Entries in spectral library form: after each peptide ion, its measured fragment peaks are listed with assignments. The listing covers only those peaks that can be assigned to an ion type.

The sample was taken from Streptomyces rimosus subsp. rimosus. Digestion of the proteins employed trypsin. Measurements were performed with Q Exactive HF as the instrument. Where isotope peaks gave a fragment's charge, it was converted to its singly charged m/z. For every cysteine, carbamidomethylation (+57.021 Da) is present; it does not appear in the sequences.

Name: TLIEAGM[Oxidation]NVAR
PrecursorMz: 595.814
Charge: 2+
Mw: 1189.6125
mz: [86.10,112.09,158.09,175.12,187.14,215.14,599.33,663.33,670.36,734.36,799.41,863.41,912.49,976.48]
intensity: [94.29,12.56,15.82,100.00,89.44,64.19,15.63,16.90,24.50,33.22,37.80,33.70,30.28,14.11]
label: ["immonium L/I","immonium R-NH3","y1-NH3","y1","a2","b2","y6-CH4SO","y6","y7-CH4SO","y7","y8-CH4SO","y8","y9-CH4SO","y9"]
Chance of being right: 99%

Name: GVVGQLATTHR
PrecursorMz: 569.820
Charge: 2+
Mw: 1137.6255
mz: [86.10,101.07,110.07,129.10,157.10,175.12,186.09,256.17,285.16,312.18,341.19,413.22,514.27,585.31,698.40,826.45,866.45,883.48,982.54]
intensity: [30.18,19.46,43.07,59.72,44.29,47.63,16.48,12.74,16.60,12.00,13.34,9.27,24.34,74.76,52.73,16.00,14.59,100.00,30.66]
label: ["immonium L/I","immonium Q","immonium H","a2","b2","y1","int(GQ)","b3","int(VGQ)","y2","y6-NH3++","y3","y4","y5","y6","y7","y8-NH3","y8","y9"]
Chance of being right: 99%

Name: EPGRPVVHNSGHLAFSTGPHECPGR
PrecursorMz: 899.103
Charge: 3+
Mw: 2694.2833
mz: [484.76,489.23,625.31,690.86,717.38,735.41,852.38,909.40,1010.44,1039.53,1097.48,1130.58,1239.64,1244.55,1267.63,1315.58,1428.66,2566.25]
intensity: [12.86,16.01,19.80,43.62,14.13,19.96,32.01,31.14,13.37,13.56,33.94,16.49,55.51,29.24,68.45,100.00,28.15,88.40]
label: ["b9-H2O++","y4","b12-H2O++","b13++","b14-H2O++","b7","y7","y8","y9","b20++","y10","b11","a12","y11","b12","y12","y13","y24"]
Chance of being right: 99%

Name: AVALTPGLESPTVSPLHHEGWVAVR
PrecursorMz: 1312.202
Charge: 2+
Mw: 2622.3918
mz: [215.14,242.15,268.17,286.18,327.24,345.23,355.23,397.21,438.27,456.28,484.24,687.39,816.44,953.50,1090.56,1300.70,1387.73,1684.89,1771.93,1900.97,2150.11,2168.13,2269.18,2382.25,2453.29]
intensity: [4.06,19.52,6.82,6.67,5.40,4.61,6.76,5.82,4.28,11.22,7.05,14.46,8.66,19.88,13.30,26.60,28.06,53.06,45.71,21.43,16.17,100.00,25.66,5.31,8.53]
label: ["int(LT)","b3","int(PGL)","int(ALT)","a4","y3","b4","int(PGLE)","b5-H2O","b5","int(PGLES)","y6","y7","y8","y9","y11","y12","y15","y16","y17","y20-H2O","y20","y21","y22","y23"]
Chance of being right: 99%

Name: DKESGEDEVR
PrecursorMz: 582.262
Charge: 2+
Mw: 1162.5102
mz: [84.08,102.06,175.12,226.12,227.10,244.13,274.19,373.17,403.23,518.26,524.75,704.32,791.35,920.40]
intensity: [53.23,7.57,43.08,38.21,8.67,21.00,22.51,23.25,22.16,13.66,12.89,13.82,100.00,96.24]
label: ["immonium K-NH3","immonium E","y1","b2-H2O","b2-NH3","b2","y2","b3","y3","y4","y9++","y6","y7","y8"]
Chance of being right: 99%